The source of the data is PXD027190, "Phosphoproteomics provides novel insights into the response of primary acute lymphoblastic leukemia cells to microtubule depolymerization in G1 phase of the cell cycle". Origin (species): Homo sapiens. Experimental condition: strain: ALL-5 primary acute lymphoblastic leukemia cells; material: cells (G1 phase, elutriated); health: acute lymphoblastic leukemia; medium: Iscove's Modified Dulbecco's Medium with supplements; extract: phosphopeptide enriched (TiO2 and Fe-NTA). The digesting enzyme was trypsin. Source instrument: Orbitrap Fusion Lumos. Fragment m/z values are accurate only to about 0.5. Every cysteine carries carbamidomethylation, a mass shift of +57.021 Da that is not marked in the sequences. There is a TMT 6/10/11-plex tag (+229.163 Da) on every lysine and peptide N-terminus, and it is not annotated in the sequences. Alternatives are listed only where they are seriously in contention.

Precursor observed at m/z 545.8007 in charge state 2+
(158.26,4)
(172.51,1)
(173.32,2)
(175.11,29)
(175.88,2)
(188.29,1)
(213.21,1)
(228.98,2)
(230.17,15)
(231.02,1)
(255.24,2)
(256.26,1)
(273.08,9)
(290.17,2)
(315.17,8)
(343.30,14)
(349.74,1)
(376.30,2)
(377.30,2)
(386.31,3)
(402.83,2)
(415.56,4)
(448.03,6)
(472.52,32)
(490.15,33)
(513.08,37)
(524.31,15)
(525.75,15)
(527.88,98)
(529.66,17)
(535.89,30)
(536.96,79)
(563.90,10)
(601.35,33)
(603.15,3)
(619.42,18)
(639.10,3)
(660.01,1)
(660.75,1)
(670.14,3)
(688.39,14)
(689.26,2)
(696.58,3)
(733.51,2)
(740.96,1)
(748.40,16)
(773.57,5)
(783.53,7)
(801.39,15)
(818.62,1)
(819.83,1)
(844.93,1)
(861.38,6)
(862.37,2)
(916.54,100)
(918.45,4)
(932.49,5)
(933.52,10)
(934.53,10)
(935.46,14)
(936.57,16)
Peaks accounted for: 175.11 y1; 290.17 y2; 490.15 y4; 619.42 y5; 748.40 y6; 343.30 b1; 472.52 b2; 601.35 b3; 688.39 b4; 801.39 b5; 916.54 b6; 158.26 y1-NH3; 273.08 y2-NH3; 386.31 y3-NH3; 783.53 b5-H2O; 315.17 a1; 773.57 a5; 536.96 p-H2O^2+; 689.26 b4 M+1
Peptide: IEESIDR
How sure: almost certain
Formula: C43[13C]4H80N11[15N]O17
Monoisotopic mass: 1089.5869 Da
Mass error: -0.0 ppm
Explained intensity: 54%
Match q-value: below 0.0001
Precursor neutral mass: 1089.587 Da
Residues the ladder does not order: none